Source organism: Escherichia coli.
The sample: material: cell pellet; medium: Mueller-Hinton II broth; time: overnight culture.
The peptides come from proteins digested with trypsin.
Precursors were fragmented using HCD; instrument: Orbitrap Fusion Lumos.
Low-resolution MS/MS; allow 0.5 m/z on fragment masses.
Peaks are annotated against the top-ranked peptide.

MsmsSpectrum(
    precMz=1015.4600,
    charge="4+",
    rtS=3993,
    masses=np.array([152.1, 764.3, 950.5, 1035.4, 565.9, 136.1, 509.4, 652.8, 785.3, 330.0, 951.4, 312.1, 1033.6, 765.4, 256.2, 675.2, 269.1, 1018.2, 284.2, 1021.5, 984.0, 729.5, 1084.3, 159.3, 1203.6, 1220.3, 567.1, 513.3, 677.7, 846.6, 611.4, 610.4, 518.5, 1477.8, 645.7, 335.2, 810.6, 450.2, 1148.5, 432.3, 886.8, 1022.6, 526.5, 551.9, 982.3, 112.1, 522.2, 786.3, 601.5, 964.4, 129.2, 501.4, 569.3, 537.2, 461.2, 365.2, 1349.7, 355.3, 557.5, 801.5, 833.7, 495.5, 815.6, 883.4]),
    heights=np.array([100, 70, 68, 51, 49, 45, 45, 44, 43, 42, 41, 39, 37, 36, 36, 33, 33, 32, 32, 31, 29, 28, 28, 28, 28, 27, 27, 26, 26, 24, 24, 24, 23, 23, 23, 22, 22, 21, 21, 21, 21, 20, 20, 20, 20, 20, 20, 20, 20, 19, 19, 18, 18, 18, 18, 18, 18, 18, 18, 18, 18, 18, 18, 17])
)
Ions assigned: y3 +TSK (335.2), y4 +D (450.2), y7 +SNI (764.3), y8 +W (950.5), y9 +A (1021.5), y11 2+ +PW (652.8), b2 +HM (269.1), b5 +NAD (569.3), b7 +TD (785.3), b9 +YS (1035.4), b9 2+ (518.5), b10 +I (1148.5), b11 2+ +A (610.4), b12 2+ +E (675.2), b19 2+ (1033.6), b20 2+ +T (1084.3), b25 2+ (1349.7), y4-H2O (432.3), b3-H2O (365.2), Imm-Y (136.1), y7 M+1 (765.4), b7 M+1 (786.3), y8 M+1 (951.4), y9 M+1 (1022.6)
Suggested sequence: HMNADTDYSIAEAAFNKGETAMTIN[Deamidated]GPWAWSNIDTSK, 55%; HMNADTDYSIAEAAFN[Deamidated]KGETAMTINGPWAWSNIDTSK, 10%
The doubt is over which residue is modified.
Neutral mass: 4057.811 Da